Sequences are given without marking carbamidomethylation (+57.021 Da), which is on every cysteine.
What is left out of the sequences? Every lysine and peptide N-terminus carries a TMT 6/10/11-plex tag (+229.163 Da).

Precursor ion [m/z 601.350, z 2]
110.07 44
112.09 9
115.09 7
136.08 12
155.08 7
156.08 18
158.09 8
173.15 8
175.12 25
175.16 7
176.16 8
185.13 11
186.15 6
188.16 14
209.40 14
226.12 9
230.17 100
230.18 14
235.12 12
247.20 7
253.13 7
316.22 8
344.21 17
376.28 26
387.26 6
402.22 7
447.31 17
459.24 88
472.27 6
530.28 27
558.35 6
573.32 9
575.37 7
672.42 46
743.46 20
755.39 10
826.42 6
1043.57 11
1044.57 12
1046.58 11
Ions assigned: 376.28 [y(1)] | 447.31 [y(2)] | 575.37 [y(3)] | 672.42 [y(4)] | 743.46 [y(5)] | 344.21 [b(1)] | 459.24 [b(2)] | 530.28 [b(3)] | 755.39 [b(5)] | 826.42 [b(6)] | 558.35 [y(3)-NH3] | 316.22 [a(1)] | 226.12 [int PQ] | 230.17 [intact tag]
Candidate peptides:
* NDAPQAK	99%
Bonds covered: 6 of 6 | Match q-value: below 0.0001 | Species: Homo sapiens

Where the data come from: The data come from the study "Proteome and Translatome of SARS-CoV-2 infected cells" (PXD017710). Sampled organism(s): Homo sapiens. Sample conditions: run type: fraction series; material: cells; fraction: 2. Proteins were cut into peptides with trypsin. Run on Q Exactive HF, fragmented with HCD.